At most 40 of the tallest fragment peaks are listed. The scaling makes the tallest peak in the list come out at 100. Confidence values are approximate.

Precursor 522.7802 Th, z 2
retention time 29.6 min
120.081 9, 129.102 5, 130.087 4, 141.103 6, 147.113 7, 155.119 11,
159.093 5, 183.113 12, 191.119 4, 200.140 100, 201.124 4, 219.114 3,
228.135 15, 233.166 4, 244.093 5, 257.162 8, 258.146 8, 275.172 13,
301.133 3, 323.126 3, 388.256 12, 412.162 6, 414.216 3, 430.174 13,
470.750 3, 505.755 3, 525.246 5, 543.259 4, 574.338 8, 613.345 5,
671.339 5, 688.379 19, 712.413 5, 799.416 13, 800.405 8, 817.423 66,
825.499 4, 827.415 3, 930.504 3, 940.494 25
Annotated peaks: 200.140 a_2, 817.423 y_6, 688.379 y_5, 228.135 b_2, 430.174 int. ENW, 799.416 y_6-H2O, 275.172 y_2, 388.256 y_3, 258.146 y_2-NH3, 574.338 y_4, 257.162 y_2-H2O, 147.113 y_1, 412.162 int. ENW-H2O, 129.102 y_1-H2O, 244.093 int. EN, 159.093 immonium W, 543.259 int. IENW, 130.087 y_1-NH3, 414.216 int. NWL, 930.504 y_7, 301.133 int. NW
Possible peptides:
1. NIENWLQK | 99%
Chemical formula: C47H73N13O14; Precursor mass error: +5.6 ppm; Share of listed intensity explained: 72%; Bonds covered: 7 of 7; Protein: Bifunctional protein GlmU (glmU, A0A1M6CUI8); Residues: 444-451

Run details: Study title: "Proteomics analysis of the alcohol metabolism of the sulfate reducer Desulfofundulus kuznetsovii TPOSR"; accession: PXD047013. The biological material was derived from Desulfofundulus sp. TPOSR. Conditions of this sample: strain: TPOSR (DSM 110707); genome: GCF_011393055.1; material: cells; treatment: lactate (20 mM) as electron donor; time: mid-exponential phase. Proteolytic enzyme: trypsin. Instrument: Orbitrap Exploris 480; fragmentation: HCD.